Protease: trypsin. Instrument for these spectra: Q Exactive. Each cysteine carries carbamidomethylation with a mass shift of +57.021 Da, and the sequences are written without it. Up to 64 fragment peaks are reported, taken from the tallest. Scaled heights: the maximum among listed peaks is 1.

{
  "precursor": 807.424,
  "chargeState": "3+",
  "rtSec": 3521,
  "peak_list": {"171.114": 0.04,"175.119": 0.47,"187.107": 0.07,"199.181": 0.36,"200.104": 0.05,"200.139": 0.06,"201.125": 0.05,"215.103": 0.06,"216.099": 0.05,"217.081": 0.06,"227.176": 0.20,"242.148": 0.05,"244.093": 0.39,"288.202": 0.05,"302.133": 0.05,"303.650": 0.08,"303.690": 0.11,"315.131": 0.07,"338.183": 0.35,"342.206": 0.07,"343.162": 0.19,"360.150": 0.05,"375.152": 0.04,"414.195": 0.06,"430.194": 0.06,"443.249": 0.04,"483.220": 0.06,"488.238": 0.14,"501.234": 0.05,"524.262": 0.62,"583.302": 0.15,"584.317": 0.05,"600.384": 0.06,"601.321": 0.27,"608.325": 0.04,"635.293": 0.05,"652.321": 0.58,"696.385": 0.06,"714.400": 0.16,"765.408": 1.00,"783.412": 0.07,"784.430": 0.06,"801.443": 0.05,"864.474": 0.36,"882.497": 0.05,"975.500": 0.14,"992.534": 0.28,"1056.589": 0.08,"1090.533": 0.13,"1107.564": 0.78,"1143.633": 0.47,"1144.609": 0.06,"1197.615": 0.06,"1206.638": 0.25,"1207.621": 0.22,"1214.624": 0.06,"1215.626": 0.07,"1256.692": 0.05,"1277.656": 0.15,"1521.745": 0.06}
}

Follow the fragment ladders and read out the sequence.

The precursor appears at m/z 807.424 with charge 3+; its neutral mass is 2419.250 Da.

y ladder, read from the C-terminal end, beginning with water plus a proton (19.018):
y1 175.119: +156.101 = R
y2 338.183: +163.064 = Y
y3 524.262: +186.079 = W
y4 652.321: +128.059 = Q
y5 765.408: +113.087 = L/I
y6 864.474: +99.066 = V
y7 992.534: +128.060 = Q
y8 1107.564: +115.030 = D
y9 1206.638: +99.074 = V
y10 1277.656: +71.018 = A
MH+ minus the last y ion: 1142.60 = a stretch of undetermined residues

With a proton (1.007) as the starting point, the b ladder from the N-terminus reads:
b2 227.176: +226.169 = a gap consistent with L/I + L/I
b3 342.206: +115.030 = D
b4 443.249: +101.043 = T
b6 601.321: +158.072 = a mass that would fit A + S, or G + T
b7 714.400: +113.079 = L/I
b8 801.443: +87.043 = S
b? 1214.624: +413.181 = a stretch of undetermined residues

Between the cleavages of b 801.443 and y 1277.656, by the precursor mass: 342.17 = a mass that would fit R + W

Partial sequence: <gap 226.169>DT<gap 158.072>LS<gap 342.17>AVDQVLQWYR. Leu and Ile weigh the same, so both are written L.

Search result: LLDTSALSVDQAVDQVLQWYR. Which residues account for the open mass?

LL accounts for the 226.169 gap (calc. 226.168).
SA accounts for the 158.072 gap (calc. 158.069).
VDQ accounts for the 342.17 gap (calc. 342.154).
Calculated mass 2419.238 Da; observed 2419.250 Da.

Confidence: very high, 99%
Fragment assignments:
171.114  internal-AV
175.119  y1
187.107  internal-SV
199.181  a2
200.104  internal-QA
201.125  internal-LS
215.103  internal-VD
216.099  internal-DQ-CO
217.081  internal-DT
227.176  b2
242.148  internal-LQ
244.093  internal-DQ
302.133  internal-SVD
315.131  internal-DQA
338.183  y2
342.206  b3
343.162  internal-VDQ
375.152  internal-DTSA
430.194  internal-SVDQ
443.249  b4
524.262  y3
583.302  b6-H2O
601.321  b6
635.293  y4-NH3
652.321  y4
696.385  b7-H2O
714.400  b7
765.408  y5
801.443  b8
864.474  y6
882.497  b9-H2O
975.500  y7-NH3
992.534  y7
1090.533  y8-NH3
1107.564  y8
1197.615  b12-NH3
1206.638  y9
1214.624  b12
1215.626  b12 iso1
1277.656  y10